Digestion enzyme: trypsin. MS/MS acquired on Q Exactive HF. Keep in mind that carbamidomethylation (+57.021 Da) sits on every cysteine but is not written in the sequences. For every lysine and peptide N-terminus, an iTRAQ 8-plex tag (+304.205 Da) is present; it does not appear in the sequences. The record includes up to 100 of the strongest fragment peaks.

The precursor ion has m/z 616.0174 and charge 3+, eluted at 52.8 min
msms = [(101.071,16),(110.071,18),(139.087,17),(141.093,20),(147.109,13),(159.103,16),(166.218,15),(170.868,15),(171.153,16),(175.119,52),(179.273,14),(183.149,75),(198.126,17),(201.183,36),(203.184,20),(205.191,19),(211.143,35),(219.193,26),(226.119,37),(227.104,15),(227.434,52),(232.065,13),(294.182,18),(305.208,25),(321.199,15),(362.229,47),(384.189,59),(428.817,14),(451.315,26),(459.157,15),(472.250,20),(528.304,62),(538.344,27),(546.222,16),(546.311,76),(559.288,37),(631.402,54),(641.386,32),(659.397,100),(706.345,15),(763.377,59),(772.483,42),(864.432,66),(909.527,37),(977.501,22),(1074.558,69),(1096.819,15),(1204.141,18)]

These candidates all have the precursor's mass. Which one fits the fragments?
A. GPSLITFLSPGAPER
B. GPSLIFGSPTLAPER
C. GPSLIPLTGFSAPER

GPSLIPLTGFSAPER, labeled C. The matched b and y ions number 7 for A, 7 for B and 12 for C.

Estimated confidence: 99%
Peak assignments: b(4) at 659.397 | b(3) at 546.311 | internal IP-CO at 183.149 | y(10) at 1074.558 | y(8) at 864.432 | b(3)-H2O at 528.304 | y(7) at 763.377 | y(3)-NH3 at 384.189 | a(4) at 631.402 | y(1) at 175.119 | b(1) at 362.229 | b(5) at 772.483 | y(5) at 559.288 | internal IP at 211.143 | b(4)-H2O at 641.386 | y(9) at 977.501 | y(4) at 472.250 | y(6) at 706.345 | internal PE at 227.104